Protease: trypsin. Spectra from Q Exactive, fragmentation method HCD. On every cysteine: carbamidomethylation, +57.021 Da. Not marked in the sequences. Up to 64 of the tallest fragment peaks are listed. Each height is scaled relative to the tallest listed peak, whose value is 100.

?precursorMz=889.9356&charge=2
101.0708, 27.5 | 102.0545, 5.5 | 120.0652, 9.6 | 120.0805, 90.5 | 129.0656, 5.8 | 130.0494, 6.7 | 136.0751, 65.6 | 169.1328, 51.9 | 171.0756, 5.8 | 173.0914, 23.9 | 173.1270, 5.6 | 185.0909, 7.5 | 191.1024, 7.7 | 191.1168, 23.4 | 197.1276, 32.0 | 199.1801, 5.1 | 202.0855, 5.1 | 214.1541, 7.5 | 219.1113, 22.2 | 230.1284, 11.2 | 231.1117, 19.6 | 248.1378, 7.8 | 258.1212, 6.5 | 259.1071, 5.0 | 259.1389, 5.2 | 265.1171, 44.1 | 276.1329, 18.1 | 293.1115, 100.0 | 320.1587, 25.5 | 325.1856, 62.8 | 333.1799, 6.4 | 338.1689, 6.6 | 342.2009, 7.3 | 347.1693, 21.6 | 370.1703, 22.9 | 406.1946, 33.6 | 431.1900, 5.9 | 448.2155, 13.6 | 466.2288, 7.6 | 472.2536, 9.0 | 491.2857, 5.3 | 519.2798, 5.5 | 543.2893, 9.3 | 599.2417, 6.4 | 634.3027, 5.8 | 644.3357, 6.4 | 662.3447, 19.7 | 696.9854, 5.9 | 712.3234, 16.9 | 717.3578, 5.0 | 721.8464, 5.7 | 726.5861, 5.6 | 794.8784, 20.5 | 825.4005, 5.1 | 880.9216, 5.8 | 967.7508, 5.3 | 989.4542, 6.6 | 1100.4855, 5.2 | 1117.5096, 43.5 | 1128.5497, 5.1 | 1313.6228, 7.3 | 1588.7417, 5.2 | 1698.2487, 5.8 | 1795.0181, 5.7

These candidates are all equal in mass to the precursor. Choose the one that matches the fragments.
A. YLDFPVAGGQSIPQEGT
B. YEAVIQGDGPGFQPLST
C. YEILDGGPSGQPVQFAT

C fits best. Matched b and y ions stand at 2 for A, 2 for B and 13 for C.

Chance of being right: 0.99
Fragment annotation:
* 120.0652 = y1
* 191.1024 = y2
* 338.1689 = y3
* 466.2288 = y4
* 662.3447 = y6
* 293.1115 = b2
* 406.1946 = b3
* 519.2798 = b4
* 634.3027 = b5
* 989.4542 = b10
* 1117.5096 = b11
* 1313.6228 = b13
* 1588.7417 = b15
* 102.0545 = y1-18
* 173.0914 = y2-18
* 320.1587 = y3-18
* 448.2155 = y4-18
* 644.3357 = y6-18
* 1100.4855 = b11-17
* 265.1171 = a2
* 491.2857 = a4
* 880.9216 = prec-18^2
* 169.1328 = internal PV-28
* 185.0909 = internal PS
* 191.1168 = internal FA-28
* 197.1276 = internal PV
* 219.1113 = internal FA
* 248.1378 = internal QF-28
* 276.1329 = internal QF
* 325.1856 = internal QPV
* 342.2009 = internal ILD
* 347.1693 = internal QFA
* 370.1703 = internal PSGQ
* 472.2536 = internal PVQF
* 543.2893 = internal PVQFA
* 101.0708 = immonium Q
* 120.0805 = immonium F
* 136.0751 = immonium Y